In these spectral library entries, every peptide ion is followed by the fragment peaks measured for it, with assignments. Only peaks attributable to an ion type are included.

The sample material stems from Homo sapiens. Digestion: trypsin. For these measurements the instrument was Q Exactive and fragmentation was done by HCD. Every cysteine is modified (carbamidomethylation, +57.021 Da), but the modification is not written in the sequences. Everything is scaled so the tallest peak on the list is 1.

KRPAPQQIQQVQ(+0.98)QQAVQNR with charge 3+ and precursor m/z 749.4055
175.118/0.72 y1+
268.176/0.31 b2-NH3+
285.204/0.26 b2+
289.161/0.22 y2+
354.173/0.21 internal PQQ
395.220/0.18 b7-NH3++
403.733/0.29 b7++
417.219/0.47 y3+
453.292/0.26 b4+
460.274/0.22 b8++
516.287/0.44 y4+
524.306/0.25 b9++
587.324/0.52 y5+
637.869/0.27 b11++
678.407/0.33 b6+
702.392/0.23 b12++
715.384/0.47 y6+
743.734/0.39 p-NH3+++
778.470/0.20 a7+
806.460/0.45 b7+
826.421/0.18 y7-NH3+
843.440/0.61 y7+
919.550/0.25 b8+
955.457/0.18 y8-NH3+
972.481/1.00 y8+
1047.600/0.23 b9+
1071.553/0.49 y9+
1199.608/0.36 y10+
1327.666/0.28 y11+
Probability correct: 99%

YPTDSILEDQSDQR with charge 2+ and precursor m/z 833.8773
112.087/0.08 R-NH3 immonium
136.075/1.00 Y immonium
158.092/0.19 y1-NH3+
171.112/0.21 internal PT-CO
173.128/0.10 internal SI-CO
175.118/0.43 y1+
199.107/0.21 internal PT
201.123/0.14 internal SI
217.080/0.09 internal TD
233.127/0.22 a2+
244.092/0.10 internal DQ
261.123/0.13 b2+
286.103/0.11 internal TDS-H2O
286.150/0.15 y2-NH3+
296.123/0.13 internal PTD-H2O
303.176/0.96 y2+
304.114/0.09 internal TDS
314.134/0.23 internal PTD
401.166/0.23 internal PTDS
505.236/0.08 y4+
633.293/0.31 y5+
748.317/0.21 y6+
752.351/0.09 y13++
877.361/0.34 y7+
990.443/0.54 y8+
1103.523/0.15 y9+
1190.555/0.23 y10+
1305.595/0.19 y11+
1364.577/0.08 b12+
1406.631/0.23 y12+
Probability correct: 99%